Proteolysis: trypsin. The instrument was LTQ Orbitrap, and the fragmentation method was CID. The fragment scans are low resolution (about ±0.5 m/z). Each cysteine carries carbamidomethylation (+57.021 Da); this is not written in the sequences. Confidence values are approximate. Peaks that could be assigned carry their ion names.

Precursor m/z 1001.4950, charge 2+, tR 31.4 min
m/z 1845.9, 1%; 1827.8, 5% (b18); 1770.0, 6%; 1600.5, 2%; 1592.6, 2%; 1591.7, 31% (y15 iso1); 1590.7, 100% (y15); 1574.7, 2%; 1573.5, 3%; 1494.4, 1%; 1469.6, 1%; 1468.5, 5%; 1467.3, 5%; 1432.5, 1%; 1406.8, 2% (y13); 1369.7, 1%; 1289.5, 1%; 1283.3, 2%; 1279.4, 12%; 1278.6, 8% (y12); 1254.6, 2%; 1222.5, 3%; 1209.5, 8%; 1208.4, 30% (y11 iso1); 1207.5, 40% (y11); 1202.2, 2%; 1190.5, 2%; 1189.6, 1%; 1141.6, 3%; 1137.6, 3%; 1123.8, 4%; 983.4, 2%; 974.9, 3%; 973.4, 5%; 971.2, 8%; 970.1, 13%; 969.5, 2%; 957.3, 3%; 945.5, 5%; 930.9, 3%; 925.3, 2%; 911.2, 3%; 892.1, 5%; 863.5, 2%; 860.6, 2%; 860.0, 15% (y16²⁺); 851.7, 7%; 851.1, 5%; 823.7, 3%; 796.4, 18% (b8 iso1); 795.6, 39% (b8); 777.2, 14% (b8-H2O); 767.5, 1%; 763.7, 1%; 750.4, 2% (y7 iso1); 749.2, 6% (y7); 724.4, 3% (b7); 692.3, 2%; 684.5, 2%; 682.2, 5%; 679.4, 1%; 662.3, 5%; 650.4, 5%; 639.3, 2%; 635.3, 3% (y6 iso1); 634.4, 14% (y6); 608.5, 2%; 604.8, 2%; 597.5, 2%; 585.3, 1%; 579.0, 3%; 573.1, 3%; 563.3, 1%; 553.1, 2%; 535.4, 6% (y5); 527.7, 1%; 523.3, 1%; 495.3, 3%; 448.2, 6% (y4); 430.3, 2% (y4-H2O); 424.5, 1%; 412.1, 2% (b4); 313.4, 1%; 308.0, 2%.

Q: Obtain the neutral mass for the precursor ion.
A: Multiplying (m/z − 1.00728) by 2 gives a neutral mass of 2000.975 Da.

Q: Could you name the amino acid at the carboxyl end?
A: Residue: arginine (R).

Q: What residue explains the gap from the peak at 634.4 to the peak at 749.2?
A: The step is 114.8; aspartate (D) has residue mass 115.0 and matches it.

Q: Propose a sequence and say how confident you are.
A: LAVQPSQAPVMMDVSSGER, firm